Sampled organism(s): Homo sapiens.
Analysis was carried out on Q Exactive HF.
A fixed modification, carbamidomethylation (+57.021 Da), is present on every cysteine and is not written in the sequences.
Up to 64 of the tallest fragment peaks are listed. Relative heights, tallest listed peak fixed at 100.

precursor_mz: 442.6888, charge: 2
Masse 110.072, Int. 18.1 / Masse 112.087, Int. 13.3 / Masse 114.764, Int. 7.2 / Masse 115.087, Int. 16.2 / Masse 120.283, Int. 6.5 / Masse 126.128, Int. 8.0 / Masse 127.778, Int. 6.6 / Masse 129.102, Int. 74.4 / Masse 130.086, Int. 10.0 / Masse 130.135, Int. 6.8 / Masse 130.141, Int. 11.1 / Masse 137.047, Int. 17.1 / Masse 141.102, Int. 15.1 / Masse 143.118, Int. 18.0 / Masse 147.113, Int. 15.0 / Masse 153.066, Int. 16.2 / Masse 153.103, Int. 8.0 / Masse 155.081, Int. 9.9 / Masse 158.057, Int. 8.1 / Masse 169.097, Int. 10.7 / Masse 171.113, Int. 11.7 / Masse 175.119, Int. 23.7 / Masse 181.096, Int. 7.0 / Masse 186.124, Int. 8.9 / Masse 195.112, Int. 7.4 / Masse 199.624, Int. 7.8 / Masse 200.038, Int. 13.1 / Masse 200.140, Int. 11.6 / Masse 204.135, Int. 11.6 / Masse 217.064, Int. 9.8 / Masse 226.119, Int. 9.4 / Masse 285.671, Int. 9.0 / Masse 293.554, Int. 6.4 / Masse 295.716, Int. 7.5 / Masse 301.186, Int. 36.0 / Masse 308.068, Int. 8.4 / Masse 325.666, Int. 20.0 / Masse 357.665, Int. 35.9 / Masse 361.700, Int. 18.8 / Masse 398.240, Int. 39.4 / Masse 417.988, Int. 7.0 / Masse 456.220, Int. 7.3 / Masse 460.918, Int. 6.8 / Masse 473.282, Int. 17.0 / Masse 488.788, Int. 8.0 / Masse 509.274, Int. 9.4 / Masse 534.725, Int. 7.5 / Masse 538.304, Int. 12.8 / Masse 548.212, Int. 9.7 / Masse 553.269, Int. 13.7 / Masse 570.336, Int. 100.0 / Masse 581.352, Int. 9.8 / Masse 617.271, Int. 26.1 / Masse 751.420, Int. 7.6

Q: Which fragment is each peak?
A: 175.119 y1, 473.282 y4, 570.336 y5, 285.671 y5(2+), 217.064 b2-H3PO4, 112.087 R-NH3 immonium

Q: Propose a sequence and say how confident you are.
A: S[Phospho]M[Oxidation]PNLAR (prob. 99%)

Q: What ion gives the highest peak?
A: Ion y5 is the peak at m/z 570.336: the last 5 residues (PNLAR), charge 1+.